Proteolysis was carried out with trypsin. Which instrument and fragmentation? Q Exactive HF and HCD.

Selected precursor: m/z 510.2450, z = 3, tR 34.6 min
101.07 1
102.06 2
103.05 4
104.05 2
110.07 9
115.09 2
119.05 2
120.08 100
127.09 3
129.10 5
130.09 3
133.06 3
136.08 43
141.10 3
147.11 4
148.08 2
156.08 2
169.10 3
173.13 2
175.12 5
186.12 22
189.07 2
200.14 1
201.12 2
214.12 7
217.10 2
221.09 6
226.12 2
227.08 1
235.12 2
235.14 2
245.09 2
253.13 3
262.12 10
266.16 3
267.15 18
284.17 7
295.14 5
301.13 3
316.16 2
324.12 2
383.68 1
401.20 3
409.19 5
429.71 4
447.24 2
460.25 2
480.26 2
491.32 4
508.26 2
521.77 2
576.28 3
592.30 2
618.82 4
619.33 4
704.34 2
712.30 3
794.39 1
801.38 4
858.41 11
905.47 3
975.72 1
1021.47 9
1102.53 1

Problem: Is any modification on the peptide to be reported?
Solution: None to report.

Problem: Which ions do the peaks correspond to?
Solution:
- y1, 147.11
- y2, 284.17
- y3, 447.24
- y4, 576.28
- y5, 704.34
- y6, 801.38
- y6^2, 401.20
- y7, 858.41
- y7^2, 429.71
- y8, 1021.47
- b2, 295.14
- b3, 409.19
- b4, 508.26
- y1-H2O, 129.10
- y1-NH3, 130.09
- y2-H2O, 266.16
- y9-H2O, 1102.53
- a2, 267.15
- int(NV-CO), 186.12
- int(NV), 214.12
- int(YG), 221.09
- int(PQ), 226.12
- int(FN), 262.12
- int(YH), 301.13
- imm Q, 101.07
- imm E, 102.06
- imm H, 110.07
- imm F, 120.08
- imm Y, 136.08

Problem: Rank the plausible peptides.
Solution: FFNVYGPQEYHK
Confidence in the match: 99%
Other possibilities: none found

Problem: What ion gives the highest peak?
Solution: It is imm F at m/z 120.08: the immonium ion of phenylalanine.

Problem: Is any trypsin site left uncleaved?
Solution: It has none.